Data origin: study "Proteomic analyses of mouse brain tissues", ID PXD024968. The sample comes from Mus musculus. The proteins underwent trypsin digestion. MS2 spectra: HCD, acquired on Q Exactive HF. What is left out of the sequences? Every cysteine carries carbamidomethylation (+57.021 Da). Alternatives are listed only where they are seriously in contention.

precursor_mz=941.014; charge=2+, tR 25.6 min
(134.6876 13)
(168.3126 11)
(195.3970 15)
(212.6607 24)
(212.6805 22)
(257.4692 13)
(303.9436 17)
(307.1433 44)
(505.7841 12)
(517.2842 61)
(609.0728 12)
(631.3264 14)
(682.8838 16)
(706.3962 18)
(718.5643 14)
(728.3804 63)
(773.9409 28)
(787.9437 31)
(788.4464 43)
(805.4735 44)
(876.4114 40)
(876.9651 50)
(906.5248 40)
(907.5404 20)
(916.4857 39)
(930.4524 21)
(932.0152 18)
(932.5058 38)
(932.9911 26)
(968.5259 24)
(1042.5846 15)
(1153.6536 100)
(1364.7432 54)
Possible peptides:
1. LRVEAHVYGKPNPICK [90%]
Molecular formula: C84H137N25O22S
Share of listed intensity explained: 57%
Backbone bonds with an ion: 7 of 15
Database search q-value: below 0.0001
Protein's organism: Mus musculus
Precursor neutral mass: 1880.013 Da
Peak labels:
b10	1153.65
y6	728.38
y4	517.28
b12	1364.74
y2	307.14
b7	805.47
b7-NH3	788.45
precursor-NH3++	932.51
b14++	787.94
b8	968.53
precursor-H2O++	932.02
b6	706.40
b12++	682.88
y5	631.33